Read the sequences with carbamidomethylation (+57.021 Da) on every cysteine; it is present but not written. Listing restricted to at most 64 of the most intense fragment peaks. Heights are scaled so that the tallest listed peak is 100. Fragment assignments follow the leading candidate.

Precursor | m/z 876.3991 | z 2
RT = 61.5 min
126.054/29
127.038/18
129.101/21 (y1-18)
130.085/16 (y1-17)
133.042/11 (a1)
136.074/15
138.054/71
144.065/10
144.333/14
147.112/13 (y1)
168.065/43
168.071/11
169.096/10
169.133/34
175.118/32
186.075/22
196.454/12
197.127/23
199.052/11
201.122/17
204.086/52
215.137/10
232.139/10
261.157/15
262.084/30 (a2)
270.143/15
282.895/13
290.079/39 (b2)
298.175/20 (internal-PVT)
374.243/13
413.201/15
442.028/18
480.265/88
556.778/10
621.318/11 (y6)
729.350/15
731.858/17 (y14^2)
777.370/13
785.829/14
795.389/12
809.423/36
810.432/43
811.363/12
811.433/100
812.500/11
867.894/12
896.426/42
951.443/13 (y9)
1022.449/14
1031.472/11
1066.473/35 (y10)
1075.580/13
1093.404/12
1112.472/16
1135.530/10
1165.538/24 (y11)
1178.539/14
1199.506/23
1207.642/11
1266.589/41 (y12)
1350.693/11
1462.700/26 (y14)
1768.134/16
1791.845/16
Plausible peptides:
* CEPVTVDGSWSSAQTK | 90%
Calculated monoisotopic mass: 1750.7832 Da
Mass error: +0.2 ppm
Matched intensity: 22%
Cleavages seen: 7 of 15
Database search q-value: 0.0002
Species: Sparus aurata
Residues the ladder does not order: C1-E2, P3-V4, G8-W10, S11-T15

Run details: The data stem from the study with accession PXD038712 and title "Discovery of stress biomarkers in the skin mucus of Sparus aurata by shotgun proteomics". Species of origin: Sparus aurata. Sample conditions: material: skin mucus; treatment: hypoxia. Protein digestion was performed with trypsin. The peptides were measured on Q Exactive.